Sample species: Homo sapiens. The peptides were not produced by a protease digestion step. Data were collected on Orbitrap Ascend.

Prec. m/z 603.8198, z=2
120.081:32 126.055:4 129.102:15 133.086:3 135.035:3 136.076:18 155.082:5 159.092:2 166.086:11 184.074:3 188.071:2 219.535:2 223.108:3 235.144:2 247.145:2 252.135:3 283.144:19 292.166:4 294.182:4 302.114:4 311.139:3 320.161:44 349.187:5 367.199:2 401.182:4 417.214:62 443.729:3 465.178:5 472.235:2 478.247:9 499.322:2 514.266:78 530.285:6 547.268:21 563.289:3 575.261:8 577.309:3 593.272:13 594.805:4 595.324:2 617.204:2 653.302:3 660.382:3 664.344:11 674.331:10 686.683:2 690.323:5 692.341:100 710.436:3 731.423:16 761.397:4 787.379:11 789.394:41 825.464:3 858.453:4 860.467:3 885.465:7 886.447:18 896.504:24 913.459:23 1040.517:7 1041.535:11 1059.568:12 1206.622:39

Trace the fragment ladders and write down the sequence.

Neutral precursor mass: 1205.625 Da, from m/z 603.8198 at charge 2+.

y series, C-terminal end first, starting from the mass of water plus a proton (19.018):
y1 166.086: +147.068 = F
y2 294.182: +128.096 = K
y(n) 710.436: +416.254 = unidentified residues
y(n) 825.464: +115.028 = D
y(n) 896.504: +71.040 = A
y(n) 1059.568: +163.064 = Y
Spacing between the final y ion and MH+: 147.06 = F

The b ladder begins at 1.007 (a proton) and is read from the N-terminus:
b2 311.139: +310.132 = a gap, perhaps F + Y
b(n) 653.302: +342.163 = a gap, perhaps R + W
b(n) 913.459: +260.157 = a gap, perhaps F + L/I
(MH+ - H2O) less the final b ion: 275.16 = a gap, perhaps F + K

The complement of y 710.436 lies 156.10 from b 653.302: R

Combined: FYADR[260.157]KF. These steps give only the mass of each gap.

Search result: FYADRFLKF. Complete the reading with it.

Gap 260.157 -> FL (260.152)
Whole peptide: calculated 1205.623 Da, measured 1205.625.

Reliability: confident, 99%
Matched peaks:
120.081 Imm-F
136.076 Imm-Y
166.086 y1
283.144 a2
294.182 y2
311.139 b2
530.285 y8(2+)
653.302 b5
710.436 y5
825.464 y6
885.465 a7
896.504 y7
913.459 b7
1059.568 y8
Apparently also in the isolation window: KYWDVPPPGF, charge 2, m/z 603.30; its peaks: y2 223.108, b2 292.166, y3 320.161, y4 417.214, b3 478.247, y5 514.266, b4 593.272, b5 692.341, b6 789.394, b7 886.447, b9 1040.517